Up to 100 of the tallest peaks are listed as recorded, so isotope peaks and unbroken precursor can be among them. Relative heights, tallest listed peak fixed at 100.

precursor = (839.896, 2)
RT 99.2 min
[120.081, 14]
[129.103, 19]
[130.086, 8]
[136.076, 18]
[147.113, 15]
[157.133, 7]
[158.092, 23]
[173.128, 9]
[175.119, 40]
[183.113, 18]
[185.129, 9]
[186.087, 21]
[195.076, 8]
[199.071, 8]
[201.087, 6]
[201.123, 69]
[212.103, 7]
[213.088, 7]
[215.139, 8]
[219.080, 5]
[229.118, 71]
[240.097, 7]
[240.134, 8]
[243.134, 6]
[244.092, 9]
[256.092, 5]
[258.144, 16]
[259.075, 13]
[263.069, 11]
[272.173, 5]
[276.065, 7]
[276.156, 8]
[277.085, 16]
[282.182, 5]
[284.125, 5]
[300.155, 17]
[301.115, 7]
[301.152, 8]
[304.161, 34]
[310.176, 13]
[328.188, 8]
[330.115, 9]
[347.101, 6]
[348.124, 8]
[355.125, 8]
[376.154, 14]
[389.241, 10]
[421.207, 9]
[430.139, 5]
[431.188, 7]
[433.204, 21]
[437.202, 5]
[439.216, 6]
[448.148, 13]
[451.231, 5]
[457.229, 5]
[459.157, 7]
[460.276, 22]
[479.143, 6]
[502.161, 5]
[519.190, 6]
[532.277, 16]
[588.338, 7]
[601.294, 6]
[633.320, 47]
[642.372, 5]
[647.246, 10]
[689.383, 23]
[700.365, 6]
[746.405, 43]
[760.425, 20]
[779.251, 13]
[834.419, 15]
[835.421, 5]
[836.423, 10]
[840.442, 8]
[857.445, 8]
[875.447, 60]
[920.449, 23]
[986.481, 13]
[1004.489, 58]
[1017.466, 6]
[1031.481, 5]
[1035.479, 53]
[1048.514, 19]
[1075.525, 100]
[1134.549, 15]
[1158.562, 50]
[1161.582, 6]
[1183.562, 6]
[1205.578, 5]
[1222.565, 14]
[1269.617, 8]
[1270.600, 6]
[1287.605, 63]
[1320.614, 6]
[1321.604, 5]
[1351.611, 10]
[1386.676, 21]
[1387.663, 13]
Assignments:
y1: 175.12
y2: 304.16
y3: 433.20
y4: 532.28
y5: 633.32
y6: 746.41
y7: 875.45
y8: 1004.49
y9: 1075.53
y10: 1222.57
y11: 1351.61
b2: 229.12
b3: 328.19
b4: 457.23
y1-NH3: 158.09
y8-H2O: 986.48
y10-CH4SO: 1158.56
y11-CH4SO: 1287.61
y12-CH4SO: 1386.68
b3-H2O: 310.18
b4-H2O: 439.22
a2: 201.12
internal-AE: 201.09
internal-LT: 215.14
internal-M(ox)A: 219.08
internal-EL: 243.13
internal-EM(ox)-H2O: 259.08
internal-EM(ox): 277.09
internal-EM(ox)A: 348.12
internal-VEM(ox): 376.15
Ranked matches:
#1 EVVEM(ox)AEELTVEER	99%
Modifications: oxidation on M5 | Calculated monoisotopic mass: 1677.7767 Da | Backbone bonds with an ion: 12 of 13 | Protein's organism: Schistosoma mansoni | Order not shown by the fragments: E1-V2

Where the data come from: The biological material was derived from Schistosoma mansoni. Recorded for this sample: material: male posterior third (back end); time: adult, 45 days after mouse infection; sex: male. Enzymatic digestion was performed using trypsin.